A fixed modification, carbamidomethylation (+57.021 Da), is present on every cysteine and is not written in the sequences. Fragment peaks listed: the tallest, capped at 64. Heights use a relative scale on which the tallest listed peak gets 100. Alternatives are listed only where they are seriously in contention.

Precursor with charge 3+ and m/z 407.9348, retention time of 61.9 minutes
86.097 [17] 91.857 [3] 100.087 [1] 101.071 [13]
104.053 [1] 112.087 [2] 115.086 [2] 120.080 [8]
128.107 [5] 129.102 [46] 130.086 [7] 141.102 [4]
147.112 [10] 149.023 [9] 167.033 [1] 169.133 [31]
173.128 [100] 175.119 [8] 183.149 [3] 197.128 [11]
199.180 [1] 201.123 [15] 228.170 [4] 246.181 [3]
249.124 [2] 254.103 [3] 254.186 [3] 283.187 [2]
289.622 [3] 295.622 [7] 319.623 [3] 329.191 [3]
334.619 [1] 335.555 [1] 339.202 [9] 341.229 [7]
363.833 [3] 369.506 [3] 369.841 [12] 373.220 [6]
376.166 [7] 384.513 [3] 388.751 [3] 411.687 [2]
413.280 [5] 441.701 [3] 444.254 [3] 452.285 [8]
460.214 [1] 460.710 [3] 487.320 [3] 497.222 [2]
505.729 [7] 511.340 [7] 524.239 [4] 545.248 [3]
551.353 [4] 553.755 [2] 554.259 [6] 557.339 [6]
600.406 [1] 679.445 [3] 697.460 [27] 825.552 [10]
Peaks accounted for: 86.097 imm L/I | 101.071 imm Q | 129.102 y1-H2O+ | 130.086 y1-NH3+ | 147.112 y1+ | 169.133 VP-CO internal | 173.128 a2+ | 197.128 VP internal | 201.123 b2+ | 228.170 y2-H2O+ | 246.181 y2+ | 339.202 PLQ internal | 341.229 y9+++ | 413.280 y7++ | 452.285 PLQL internal | 487.320 y4+ | 511.340 y9++ | 551.353 PLQLV internal | 600.406 y5+ | 697.460 y6+ | 825.552 y7+
Peptide call: TVPVKPLQLVK (prob. 99%)
Modified residues: none
Molecular formula: C58H104N14O14
Calculated monoisotopic mass: 1220.7856 Da
Intensity explained: 68%
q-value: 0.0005
Protein: Vacuolar protein sorting/targeting protein VPS10 (PEP1, P32319)
Protein's organism: Saccharomyces cerevisiae
Order not shown by the fragments: T1-V2, P3-V4, Q8-L9

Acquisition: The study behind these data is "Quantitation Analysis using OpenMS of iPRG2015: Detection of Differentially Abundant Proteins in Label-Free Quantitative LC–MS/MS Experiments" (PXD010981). Organism: Saccharomyces cerevisiae. Conditions of this sample: strain: S288c (ATCC 204508); material: tryptic digest of whole cells with spiked-in protein digests; spike-in mixture: sample 1. For digestion, trypsin was used. MS2 spectra: HCD, acquired on Q Exactive.